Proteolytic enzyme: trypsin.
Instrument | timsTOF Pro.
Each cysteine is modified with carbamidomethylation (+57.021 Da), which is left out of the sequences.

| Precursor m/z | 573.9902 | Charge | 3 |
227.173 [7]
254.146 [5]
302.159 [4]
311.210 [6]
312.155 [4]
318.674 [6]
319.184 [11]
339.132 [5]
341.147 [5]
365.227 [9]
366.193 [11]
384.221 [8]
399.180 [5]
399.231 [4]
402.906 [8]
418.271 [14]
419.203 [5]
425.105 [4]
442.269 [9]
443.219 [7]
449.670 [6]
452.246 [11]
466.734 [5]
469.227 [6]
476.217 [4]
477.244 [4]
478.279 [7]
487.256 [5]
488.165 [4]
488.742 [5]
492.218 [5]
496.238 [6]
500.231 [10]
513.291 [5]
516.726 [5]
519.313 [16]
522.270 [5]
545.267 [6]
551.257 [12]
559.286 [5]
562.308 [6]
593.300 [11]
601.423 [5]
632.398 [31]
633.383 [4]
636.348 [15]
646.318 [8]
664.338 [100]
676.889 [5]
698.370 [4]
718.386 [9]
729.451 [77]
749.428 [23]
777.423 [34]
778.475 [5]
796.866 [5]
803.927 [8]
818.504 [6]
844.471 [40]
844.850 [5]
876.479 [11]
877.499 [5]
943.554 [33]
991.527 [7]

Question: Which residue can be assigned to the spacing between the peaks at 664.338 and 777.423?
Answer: The gap comes to 113.085. The residue that fits is leucine or isoleucine (L/I), residue mass 113.084.

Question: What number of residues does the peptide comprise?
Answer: It contains 17 residues.

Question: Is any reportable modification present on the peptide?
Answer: No reportable modification.

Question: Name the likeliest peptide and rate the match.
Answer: AHGVIDAIVDPLTSALK [99%]

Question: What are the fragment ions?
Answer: 664.338 [b7]; 729.451 [y7]; 844.471 [y8]; 777.423 [b8]; 943.554 [y9]; 632.398 [y6]; 749.428 [a8]; 519.313 [y5]; 636.348 [a7]; 418.271 [y4]; 876.479 [b9]; 593.300 [b6]; 365.227 [y7^2+]; 646.318 [b7-H2O]; 478.279 [b5]; 991.527 [b10]; 487.256 [b10-H2O^2+]; 312.155 [int. VDP]

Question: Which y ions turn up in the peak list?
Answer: y4, y5, y6, y7, y8 and y9.

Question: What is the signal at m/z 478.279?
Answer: It is b5 at m/z 478.279: the first 5 residues (AHGVI), charge 1+.

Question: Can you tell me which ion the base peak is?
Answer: m/z 664.338 is labelled b7, which refers to the first 7 residues (AHGVIDA), charge 1+.

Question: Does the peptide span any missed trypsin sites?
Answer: No missed cleavages.